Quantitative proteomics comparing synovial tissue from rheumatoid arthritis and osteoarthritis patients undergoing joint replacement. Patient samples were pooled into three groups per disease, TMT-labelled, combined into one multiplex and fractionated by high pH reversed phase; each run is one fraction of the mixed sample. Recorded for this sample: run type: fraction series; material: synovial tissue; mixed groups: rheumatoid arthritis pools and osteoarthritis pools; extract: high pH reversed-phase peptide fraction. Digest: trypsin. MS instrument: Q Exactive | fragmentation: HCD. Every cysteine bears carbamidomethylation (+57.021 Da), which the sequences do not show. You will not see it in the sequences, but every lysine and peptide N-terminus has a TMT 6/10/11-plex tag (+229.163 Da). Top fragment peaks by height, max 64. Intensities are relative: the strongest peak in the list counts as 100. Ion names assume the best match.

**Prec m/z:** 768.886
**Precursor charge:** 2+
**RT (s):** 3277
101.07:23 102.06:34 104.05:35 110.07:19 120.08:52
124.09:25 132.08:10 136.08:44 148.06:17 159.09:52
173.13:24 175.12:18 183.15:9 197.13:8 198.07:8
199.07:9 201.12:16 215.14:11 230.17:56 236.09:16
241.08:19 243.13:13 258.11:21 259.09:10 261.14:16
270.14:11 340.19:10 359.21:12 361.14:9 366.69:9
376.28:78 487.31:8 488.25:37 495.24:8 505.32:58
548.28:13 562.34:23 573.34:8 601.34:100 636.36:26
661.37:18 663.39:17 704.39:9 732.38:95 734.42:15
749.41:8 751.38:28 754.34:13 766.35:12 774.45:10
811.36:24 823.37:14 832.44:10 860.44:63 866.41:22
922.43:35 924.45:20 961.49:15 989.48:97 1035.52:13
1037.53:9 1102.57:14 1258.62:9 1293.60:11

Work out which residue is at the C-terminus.
The residue is glutamate (E).

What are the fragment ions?
148.06 y1 +E, 261.14 y2 +L, 359.21 b1 +E, 488.25 b2 +E, 601.34 b3 +L, 732.38 b4 +M, 860.44 b5 +Q, 989.48 b6 +E, 1102.57 b7 +L, 243.13 y2-H2O, 1258.62 b9-H2O, 573.34 a3, 704.39 a4, 832.44 a5, 961.49 a6, 101.07 imm(Q), 102.06 imm(E), 104.05 imm(M), 230.17 intact tag

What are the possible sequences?
#1 EELMQELSSLE (0.99)

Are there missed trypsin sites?
It has none.